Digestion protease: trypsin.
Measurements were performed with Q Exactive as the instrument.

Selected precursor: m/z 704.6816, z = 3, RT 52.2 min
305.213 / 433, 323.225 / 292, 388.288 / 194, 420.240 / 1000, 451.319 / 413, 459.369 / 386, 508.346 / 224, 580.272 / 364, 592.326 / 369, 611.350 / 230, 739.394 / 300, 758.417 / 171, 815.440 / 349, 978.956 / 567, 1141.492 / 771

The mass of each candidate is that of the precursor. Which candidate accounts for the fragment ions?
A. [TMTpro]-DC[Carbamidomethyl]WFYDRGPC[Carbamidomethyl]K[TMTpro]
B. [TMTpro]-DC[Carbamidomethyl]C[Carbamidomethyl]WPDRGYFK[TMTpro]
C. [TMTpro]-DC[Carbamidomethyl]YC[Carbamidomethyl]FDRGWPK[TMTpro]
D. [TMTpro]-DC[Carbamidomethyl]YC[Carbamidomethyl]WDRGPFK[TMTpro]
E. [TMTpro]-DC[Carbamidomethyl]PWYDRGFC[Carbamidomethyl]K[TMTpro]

Candidate E: [TMTpro]-DC[Carbamidomethyl]PWYDRGFC[Carbamidomethyl]K[TMTpro]. Matches (b and y ions) = 4 for A, 3 for B, 3 for C, 3 for D and 7 for E.

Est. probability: 0.99
Annotated peaks: [(420.24, "b1"), (1141.49, "b6"), (305.21, "tag ion"), (451.32, "y1"), (580.27, "b2"), (815.44, "y4"), (611.35, "y2"), (758.42, "y3")]